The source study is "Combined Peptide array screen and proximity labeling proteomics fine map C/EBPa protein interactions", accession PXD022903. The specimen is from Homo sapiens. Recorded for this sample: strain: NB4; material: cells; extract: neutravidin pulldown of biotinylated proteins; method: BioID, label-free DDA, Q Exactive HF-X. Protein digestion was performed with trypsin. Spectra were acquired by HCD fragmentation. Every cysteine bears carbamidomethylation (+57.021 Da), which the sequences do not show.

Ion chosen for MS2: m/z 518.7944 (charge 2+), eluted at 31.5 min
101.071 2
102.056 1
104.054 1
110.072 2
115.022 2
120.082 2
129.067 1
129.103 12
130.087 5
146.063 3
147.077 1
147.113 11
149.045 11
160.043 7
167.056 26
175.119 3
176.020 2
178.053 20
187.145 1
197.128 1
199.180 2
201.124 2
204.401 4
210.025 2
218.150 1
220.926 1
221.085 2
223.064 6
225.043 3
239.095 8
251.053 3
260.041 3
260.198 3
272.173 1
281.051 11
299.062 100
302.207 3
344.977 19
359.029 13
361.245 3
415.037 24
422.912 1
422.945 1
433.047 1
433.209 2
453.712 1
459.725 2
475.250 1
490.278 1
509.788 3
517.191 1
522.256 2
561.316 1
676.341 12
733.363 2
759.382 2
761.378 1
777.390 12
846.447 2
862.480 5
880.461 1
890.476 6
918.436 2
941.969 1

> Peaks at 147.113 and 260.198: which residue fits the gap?
The distance between the peaks is 113.085, which fits the residue mass of leucine or isoleucine (L/I), 113.084.

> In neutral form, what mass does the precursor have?
1035.574 Da, the result of (m/z minus 1.00728) times 2.

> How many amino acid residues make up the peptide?
9 residues in total.

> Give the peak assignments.
147.113 y1, 260.198 y2, 361.245 y3, 490.278 b4, 561.316 b5, 676.341 b6, 777.390 b7, 890.476 b8, 129.103 y1-18, 130.087 y1-17, 759.382 b7-18, 862.480 a8, 509.788 parent-18^2+, 120.082 imm(F)

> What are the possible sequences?
RVSFADTIK (0.99)

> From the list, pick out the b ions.
b4, b5, b6, b7 and b8.